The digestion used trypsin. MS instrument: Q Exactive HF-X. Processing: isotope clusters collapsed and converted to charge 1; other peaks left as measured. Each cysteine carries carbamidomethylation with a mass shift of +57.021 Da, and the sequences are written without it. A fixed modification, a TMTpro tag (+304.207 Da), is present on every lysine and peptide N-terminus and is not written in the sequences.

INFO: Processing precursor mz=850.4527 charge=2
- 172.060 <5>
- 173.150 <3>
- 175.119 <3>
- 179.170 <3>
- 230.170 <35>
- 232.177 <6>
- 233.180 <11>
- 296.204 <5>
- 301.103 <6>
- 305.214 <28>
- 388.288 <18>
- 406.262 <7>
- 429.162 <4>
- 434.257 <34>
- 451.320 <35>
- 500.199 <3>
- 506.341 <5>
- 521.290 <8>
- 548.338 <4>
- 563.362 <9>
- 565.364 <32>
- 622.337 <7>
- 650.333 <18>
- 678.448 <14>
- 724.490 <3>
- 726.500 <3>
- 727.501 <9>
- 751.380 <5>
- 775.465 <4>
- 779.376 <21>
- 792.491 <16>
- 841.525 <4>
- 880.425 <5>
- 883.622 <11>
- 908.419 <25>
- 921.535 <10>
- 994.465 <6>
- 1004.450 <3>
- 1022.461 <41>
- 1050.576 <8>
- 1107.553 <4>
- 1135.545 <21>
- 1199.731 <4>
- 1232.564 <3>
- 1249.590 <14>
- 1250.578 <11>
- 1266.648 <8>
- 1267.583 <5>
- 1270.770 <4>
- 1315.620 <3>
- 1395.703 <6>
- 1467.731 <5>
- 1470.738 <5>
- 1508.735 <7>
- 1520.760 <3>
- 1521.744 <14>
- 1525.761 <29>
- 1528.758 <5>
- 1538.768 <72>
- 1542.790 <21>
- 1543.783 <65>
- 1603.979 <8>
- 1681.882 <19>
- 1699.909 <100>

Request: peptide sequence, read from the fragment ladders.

Precursor m/z = 850.4527, charge = 2+, neutral mass = 1698.891 Da.

In the y series, reading runs from the C-terminus and begins at water plus a proton (19.018):
y1 451.320: +432.302 = K(+304.21)
y2 565.364: +114.044 = N
y3 678.448: +113.084 = L/I
y4 792.491: +114.043 = N
y5 921.535: +129.044 = E
y6 1050.576: +129.041 = E
y8 1266.648: +216.072 = perhaps D + T, or E + S (order unknown)
End of the y ladder to MH+: 433.25 = E with the terminal +304.21

b ladder as read from the N-terminus, with a proton (1.007) as the base:
b1 434.257: +433.250 = E with the terminal +304.21
b2 521.290: +87.033 = S
b3 650.333: +129.043 = E
b4 779.376: +129.043 = E
b5 908.419: +129.043 = E
b6 1022.461: +114.042 = N
b7 1135.545: +113.084 = L/I
b8 1249.590: +114.045 = N
Interval from the last b ion to the full peptide (MH+ less H2O): 432.30 = K(+304.21)

Sequence matched: ESEEENLNK (theoretical mass 1698.892 Da). The ladders do not distinguish L from I.

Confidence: 99%
Identified fragments: 1699.909: precursor, 1022.461: b6, 451.320: y1, 434.257: b1, 565.364: y2, 305.214: whole tag, 908.419: b5, 1135.545: b7, 779.376: b4, 650.333: b3, 792.491: y4, 678.448: y3, 1249.590: b8, 921.535: y5, 521.290: b2, 1266.648: y8, 1050.576: y6, 406.262: a1, 622.337: a3, 994.465: a6, 880.425: a5, 751.380: a4, 1107.553: a7, 775.465: y4-NH3, 548.338: y2-NH3, 1004.450: b6-H2O, 1232.564: b8-NH3